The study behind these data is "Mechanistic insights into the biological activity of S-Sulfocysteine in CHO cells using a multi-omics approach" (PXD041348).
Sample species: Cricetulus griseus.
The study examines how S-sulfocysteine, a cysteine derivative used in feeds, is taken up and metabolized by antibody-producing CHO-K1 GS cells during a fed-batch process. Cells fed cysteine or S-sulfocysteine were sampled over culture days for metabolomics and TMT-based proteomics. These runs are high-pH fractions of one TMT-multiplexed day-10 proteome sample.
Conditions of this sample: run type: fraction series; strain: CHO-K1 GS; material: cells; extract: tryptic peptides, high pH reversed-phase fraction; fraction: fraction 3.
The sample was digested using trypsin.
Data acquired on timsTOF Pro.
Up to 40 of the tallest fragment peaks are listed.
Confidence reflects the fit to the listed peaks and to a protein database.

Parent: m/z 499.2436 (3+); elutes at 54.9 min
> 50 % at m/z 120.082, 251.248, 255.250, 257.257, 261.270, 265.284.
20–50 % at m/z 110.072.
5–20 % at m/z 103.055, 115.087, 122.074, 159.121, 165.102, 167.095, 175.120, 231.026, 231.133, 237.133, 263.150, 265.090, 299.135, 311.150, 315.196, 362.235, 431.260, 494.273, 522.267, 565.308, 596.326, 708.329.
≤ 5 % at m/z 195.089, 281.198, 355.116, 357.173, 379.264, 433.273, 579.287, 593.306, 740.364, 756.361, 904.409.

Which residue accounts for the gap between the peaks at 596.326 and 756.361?
Observed difference: 160.035. Matching residue: cysteine (C) with carbamidomethylation. Residue mass: 160.031.

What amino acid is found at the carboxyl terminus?
Arginine (R)

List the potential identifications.
#1 [+304.2071]-GC[+57.0215]AFC[+57.0215]GGLGHR, probability 99%

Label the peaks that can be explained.
Imm-H 110.072, Imm-F 120.082, y1 175.120, b1 362.235, a2 494.273, b2 522.267, a3 565.308, b3 593.306, y6 596.326, b4 740.364, y7 756.361

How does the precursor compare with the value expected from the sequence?
The computed m/z is 499.2454; the error is therefore -3.7 ppm.